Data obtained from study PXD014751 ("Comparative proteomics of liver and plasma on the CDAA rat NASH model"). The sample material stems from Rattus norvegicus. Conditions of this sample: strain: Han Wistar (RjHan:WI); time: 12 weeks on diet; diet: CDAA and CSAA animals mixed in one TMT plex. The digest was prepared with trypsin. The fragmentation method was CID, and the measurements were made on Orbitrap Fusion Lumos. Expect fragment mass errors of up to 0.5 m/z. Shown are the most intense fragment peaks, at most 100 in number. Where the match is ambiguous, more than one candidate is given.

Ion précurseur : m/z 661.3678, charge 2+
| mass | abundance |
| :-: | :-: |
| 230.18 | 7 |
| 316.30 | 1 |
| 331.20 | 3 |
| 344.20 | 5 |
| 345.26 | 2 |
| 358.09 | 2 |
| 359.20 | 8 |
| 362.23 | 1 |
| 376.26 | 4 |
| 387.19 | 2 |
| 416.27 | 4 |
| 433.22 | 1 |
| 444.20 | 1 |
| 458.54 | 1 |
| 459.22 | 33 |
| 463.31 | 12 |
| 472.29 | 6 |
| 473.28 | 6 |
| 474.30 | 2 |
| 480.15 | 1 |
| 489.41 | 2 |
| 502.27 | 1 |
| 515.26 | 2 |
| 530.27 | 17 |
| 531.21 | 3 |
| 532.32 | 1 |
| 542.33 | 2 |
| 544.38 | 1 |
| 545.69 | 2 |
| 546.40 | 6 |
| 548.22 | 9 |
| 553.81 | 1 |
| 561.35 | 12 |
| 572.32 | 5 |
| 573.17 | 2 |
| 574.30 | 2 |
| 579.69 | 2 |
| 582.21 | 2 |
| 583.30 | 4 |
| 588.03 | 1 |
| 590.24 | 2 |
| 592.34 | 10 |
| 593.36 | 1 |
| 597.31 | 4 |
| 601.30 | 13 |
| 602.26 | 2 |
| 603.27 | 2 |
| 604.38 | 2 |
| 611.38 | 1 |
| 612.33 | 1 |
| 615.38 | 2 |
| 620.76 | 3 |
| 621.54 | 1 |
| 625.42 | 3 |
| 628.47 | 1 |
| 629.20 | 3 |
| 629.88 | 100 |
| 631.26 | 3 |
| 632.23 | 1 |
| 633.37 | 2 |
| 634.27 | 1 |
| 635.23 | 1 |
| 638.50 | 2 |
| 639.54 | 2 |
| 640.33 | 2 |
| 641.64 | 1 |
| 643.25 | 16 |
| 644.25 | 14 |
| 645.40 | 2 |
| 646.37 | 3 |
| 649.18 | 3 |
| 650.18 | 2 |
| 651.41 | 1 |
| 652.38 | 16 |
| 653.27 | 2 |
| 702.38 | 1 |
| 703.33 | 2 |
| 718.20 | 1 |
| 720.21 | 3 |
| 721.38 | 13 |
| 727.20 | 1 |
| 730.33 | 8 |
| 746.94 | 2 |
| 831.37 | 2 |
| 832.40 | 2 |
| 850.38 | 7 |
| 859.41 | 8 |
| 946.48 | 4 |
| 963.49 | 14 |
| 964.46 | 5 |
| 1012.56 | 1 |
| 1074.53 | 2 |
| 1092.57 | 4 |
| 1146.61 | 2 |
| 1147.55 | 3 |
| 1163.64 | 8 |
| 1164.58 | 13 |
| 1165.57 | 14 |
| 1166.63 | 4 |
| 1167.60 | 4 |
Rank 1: [TMT6plex]-ELEEESK[TMT6plex]
Chance of being right: 0.99
Mods: a TMT 6/10/11-plex tag on the N-terminus and a TMT 6/10/11-plex tag on K7 | Monoisotopic mass: 1320.7179 Da | Intensity explained: 26% | Source protein: Golgin B1 (Golgb1, G3V6A8) | Species: Rattus norvegicus | Residues whose order the peaks leave open: none
Fragment matches: 376.26 -> y1+, 463.31 -> y2+, 592.34 -> y3+, 721.38 -> y4+, 850.38 -> y5+, 963.49 -> y6+, 359.20 -> b1+, 472.29 -> b2+, 601.30 -> b3+, 730.33 -> b4+, 859.41 -> b5+, 703.33 -> y4-H2O+, 832.40 -> y5-H2O+, 583.30 -> b3-H2O+, 331.20 -> a1+, 652.38 -> precursor-H2O++, 593.36 -> y3+ 13C, 602.26 -> b3+ 13C, 964.46 -> y6+ 13C